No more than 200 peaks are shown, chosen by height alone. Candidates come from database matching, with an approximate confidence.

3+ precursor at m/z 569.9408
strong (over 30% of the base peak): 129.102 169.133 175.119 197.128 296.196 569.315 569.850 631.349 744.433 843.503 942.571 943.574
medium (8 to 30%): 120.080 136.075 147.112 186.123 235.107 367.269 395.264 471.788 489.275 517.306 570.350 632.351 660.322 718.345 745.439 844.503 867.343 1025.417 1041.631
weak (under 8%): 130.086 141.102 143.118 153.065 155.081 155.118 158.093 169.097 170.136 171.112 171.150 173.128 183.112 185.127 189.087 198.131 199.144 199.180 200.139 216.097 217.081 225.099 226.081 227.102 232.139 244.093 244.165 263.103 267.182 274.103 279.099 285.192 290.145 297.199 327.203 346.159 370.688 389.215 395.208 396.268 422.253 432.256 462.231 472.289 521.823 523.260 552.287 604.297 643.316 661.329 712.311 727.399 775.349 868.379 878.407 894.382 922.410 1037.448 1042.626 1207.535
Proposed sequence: GKVSEGIDFDHQYGR 90%
Modifications: none
Theoretical neutral mass: 1706.8012 Da
Explained intensity: 11%
Cleavages seen: 11 of 14
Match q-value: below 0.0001
From protein: General transcription and DNA repair factor IIH helicase subunit XPD/RAD3 (RAD3, P06839)
Protein positions: 604-618
Residues whose order the peaks leave open: G1-K2, S4-E5, G6-I7
What each peak is: 175.119 is y1; 232.139 is y2; 395.208 is y3; 523.260 is y4; 660.322 is y5; 775.349 is y6; 922.410 is y7; 1037.448 is y8; 1207.535 is y10; 712.311 is y12++; 186.123 is b2; 285.192 is b3; 158.093 is y1-NH3; 169.097 is b2-NH3; 267.182 is b3-H2O; 120.080 is imm(F); 136.075 is imm(Y); 661.329 is y5 M+1

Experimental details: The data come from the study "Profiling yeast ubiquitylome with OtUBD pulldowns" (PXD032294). The sample is from Saccharomyces cerevisiae. Conditions of this sample: material: whole cell lysate, affinity pulldown eluate; medium: YPD; time: mid-exponential phase. Proteins were cut into peptides with trypsin. The instrument in this experiment was Q Exactive.